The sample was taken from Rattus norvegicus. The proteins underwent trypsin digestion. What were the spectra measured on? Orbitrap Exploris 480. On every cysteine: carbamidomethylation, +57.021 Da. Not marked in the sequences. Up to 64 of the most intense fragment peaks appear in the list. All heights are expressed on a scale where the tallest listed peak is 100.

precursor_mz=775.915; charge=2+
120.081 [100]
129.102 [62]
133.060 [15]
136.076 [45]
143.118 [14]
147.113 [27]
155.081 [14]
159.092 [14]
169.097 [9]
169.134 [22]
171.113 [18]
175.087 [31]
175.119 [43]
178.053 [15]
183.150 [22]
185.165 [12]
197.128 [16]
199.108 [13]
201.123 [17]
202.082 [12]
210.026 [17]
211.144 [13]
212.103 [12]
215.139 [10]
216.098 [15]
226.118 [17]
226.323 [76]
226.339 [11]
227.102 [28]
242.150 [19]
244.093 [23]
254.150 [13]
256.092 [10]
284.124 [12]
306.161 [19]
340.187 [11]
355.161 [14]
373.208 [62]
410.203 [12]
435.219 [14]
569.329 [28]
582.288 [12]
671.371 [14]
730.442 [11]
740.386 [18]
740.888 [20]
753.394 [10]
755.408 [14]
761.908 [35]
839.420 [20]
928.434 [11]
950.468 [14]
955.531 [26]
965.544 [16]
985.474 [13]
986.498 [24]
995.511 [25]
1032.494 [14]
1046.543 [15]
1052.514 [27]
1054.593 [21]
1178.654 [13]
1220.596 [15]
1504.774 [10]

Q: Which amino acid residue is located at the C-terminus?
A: Lysine (K)

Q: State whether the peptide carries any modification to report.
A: No.

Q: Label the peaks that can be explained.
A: 129.10 = y1-H2O | 147.11 = y1 | 159.09 = imm. W | 216.10 = a2 | 244.09 = b2 | 373.21 = y3 | 569.33 = y5 | 755.41 = y6 | 955.53 = y8 | 1054.59 = y9

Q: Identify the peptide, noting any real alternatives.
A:
  DQGPVVSLWPVPEK (confidence 0.99)
Likely interfering peptide: NSQSFFSGLFGGSSK (2+), giving 202.08 = b2 | 435.22 = y5 | 582.29 = y6 | 839.42 = y9 | 986.50 = y10 | 1220.60 = y12